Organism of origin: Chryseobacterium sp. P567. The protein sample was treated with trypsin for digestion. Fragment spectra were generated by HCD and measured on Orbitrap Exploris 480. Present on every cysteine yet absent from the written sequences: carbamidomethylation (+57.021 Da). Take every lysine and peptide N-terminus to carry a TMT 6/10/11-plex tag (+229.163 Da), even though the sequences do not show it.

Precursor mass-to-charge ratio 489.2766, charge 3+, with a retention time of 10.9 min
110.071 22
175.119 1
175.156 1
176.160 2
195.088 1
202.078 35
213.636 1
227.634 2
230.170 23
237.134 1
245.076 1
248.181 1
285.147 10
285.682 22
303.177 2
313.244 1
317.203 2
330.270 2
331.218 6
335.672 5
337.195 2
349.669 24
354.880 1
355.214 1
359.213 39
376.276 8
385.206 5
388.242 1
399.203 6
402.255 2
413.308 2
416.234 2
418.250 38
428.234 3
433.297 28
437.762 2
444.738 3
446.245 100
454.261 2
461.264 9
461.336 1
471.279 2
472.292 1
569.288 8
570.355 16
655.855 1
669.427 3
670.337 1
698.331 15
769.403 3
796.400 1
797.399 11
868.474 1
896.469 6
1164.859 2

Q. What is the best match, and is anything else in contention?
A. SHDEVVHGK
Estimated confidence: high

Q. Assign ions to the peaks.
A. 433.297: y2 | 349.669: b4(2+) | 230.170: whole tag | 285.682: y3(2+) | 110.071: imm H | 570.355: y3 | 698.331: b4 | 797.399: b5 | 285.147: b3(2+) | 569.288: b3 | 376.276: y1 | 896.469: b6 | 399.203: b5(2+) | 769.403: a5 | 669.427: y4 | 227.634: b2(2+) | 317.203: b1 | 454.261: b2 | 868.474: a6 | 670.337: a4

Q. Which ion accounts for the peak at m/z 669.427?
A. You are looking at y4 at m/z 669.427, which corresponds to the last 4 residues (VHGK), charge 1+.

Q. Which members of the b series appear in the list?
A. b1, b2, b3, b4, b5 and b6.